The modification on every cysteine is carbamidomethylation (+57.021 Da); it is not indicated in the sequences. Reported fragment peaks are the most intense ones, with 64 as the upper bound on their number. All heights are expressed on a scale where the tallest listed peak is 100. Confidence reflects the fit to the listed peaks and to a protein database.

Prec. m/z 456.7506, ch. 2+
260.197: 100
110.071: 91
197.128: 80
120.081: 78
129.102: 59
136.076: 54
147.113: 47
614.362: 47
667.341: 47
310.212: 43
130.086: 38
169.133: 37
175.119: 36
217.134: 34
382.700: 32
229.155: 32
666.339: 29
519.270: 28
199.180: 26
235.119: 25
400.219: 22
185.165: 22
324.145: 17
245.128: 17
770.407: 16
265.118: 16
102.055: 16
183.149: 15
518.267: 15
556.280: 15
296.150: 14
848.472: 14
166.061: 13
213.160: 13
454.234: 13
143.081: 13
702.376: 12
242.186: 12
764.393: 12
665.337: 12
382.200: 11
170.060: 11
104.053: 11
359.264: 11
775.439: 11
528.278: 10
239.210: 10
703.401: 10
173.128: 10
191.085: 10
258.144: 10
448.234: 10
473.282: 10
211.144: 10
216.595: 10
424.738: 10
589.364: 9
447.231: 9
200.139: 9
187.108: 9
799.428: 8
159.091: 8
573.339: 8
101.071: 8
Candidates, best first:
1) HWLSLEK (95%)
Monoisotopic mass: 911.4865 Da
Mass error: +0.2 ppm
From protein: DnaJ homolog subfamily A member 4 (DNAJA4, Q8WW22)
Order not shown by the fragments: L3-E6
Fragment annotation: E immonium at 102.055, H immonium at 110.071, y1-H2O at 129.102, y1-NH3 at 130.086, y1 at 147.113, W immonium at 159.091, y2-H2O at 258.144, a2 at 296.150, b2 at 324.145, parent-NH3²⁺ at 448.234, y5 at 589.364, y6 at 775.439

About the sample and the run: The specimen is from Homo sapiens. Experimental condition: material: brain tissue; clinical group: idiopathic Parkinson's disease. Digest: trypsin. MS instrument: Q Exactive HF | fragmentation: HCD.